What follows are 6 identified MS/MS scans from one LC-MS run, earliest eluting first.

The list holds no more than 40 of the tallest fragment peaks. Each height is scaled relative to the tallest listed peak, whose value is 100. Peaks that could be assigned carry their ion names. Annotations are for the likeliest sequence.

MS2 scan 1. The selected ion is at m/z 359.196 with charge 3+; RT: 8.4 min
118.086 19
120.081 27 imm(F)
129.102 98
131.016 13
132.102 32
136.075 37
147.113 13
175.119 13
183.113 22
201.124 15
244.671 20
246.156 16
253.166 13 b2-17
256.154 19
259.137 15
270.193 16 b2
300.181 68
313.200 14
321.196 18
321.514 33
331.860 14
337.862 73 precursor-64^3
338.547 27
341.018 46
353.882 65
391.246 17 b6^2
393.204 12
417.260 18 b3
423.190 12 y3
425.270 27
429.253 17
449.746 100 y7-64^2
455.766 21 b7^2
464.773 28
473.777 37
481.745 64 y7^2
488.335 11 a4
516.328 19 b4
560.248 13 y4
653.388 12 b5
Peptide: IRFVHKEM[+15.9949], probability 99%
Monoisotopic mass: 1074.5644 Da | Explained intensity: 36% | Bonds covered: 7 of 7

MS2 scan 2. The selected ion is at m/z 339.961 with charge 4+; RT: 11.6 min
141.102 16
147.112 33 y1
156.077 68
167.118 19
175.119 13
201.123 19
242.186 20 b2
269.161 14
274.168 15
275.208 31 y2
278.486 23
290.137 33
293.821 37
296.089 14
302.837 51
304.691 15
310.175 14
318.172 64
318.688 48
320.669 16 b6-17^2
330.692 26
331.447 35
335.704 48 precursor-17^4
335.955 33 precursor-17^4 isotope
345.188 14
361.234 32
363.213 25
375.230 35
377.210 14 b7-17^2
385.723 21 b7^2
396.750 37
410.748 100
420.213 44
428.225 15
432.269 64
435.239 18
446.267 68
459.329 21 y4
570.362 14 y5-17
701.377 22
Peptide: KLKGDDLQAIKK, probability 90%
Monoisotopic mass: 1355.8136 Da | Explained intensity: 20% | Bonds covered: 5 of 11

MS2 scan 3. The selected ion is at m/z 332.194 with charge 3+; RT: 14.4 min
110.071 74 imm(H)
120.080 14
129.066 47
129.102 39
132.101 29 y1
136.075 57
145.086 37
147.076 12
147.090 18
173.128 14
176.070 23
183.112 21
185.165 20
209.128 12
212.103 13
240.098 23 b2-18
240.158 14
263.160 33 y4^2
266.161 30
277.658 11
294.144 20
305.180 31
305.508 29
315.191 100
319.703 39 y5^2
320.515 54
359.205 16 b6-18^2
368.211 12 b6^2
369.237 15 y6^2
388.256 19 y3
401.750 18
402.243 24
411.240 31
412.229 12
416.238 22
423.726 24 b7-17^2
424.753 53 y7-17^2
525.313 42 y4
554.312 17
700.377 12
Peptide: EQVLHKQL, probability 99%
Monoisotopic mass: 993.5607 Da | Explained intensity: 34% | Bonds covered: 6 of 7

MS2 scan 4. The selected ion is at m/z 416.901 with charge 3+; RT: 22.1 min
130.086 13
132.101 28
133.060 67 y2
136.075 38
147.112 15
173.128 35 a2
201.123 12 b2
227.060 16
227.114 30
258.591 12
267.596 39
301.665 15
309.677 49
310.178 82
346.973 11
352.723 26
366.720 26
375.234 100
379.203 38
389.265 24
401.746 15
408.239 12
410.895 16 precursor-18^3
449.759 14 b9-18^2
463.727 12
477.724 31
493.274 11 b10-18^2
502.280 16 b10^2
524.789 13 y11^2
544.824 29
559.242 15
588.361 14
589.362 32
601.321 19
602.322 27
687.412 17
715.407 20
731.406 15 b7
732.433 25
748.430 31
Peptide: SLRISSSKGSLGG, probability 90%
Monoisotopic mass: 1247.6834 Da | Explained intensity: 19% | Bonds covered: 4 of 12

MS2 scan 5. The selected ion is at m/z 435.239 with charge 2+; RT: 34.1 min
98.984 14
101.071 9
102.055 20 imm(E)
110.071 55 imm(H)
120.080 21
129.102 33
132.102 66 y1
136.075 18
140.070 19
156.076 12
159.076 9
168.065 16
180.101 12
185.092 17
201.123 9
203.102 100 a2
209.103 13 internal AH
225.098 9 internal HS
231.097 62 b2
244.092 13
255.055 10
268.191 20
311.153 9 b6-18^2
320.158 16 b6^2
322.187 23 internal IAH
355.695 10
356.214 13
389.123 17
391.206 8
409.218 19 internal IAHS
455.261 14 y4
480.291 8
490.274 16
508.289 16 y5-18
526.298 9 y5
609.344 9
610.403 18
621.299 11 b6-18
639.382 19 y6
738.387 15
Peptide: TEIAHSVL, probability 99%
Monoisotopic mass: 868.4654 Da | Explained intensity: 57% | Bonds covered: 5 of 7

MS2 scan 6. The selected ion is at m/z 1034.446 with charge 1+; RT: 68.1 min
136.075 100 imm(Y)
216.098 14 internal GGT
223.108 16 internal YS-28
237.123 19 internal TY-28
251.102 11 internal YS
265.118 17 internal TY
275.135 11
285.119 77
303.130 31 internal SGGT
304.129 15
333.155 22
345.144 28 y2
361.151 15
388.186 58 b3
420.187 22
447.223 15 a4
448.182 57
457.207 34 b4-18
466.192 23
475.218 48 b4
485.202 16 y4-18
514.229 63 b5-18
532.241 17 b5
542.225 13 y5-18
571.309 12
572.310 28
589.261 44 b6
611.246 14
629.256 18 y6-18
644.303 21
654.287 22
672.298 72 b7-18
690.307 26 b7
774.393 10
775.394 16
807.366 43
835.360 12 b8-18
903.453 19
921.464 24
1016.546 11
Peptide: [-17.0265]-QIYSGGTYY, probability 99%
Monoisotopic mass: 1033.4393 Da | Explained intensity: 59% | Bonds covered: 5 of 8

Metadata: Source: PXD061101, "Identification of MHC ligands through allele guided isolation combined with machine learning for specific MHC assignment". The analysed material came from Homo sapiens. Experimental condition: strain: LP-1; material: cell line MHC class I immunopeptides; extract: 20% acetonitrile C18 elution. Enzyme field: none; sample not digested. Which instrument and fragmentation? Q Exactive and HCD.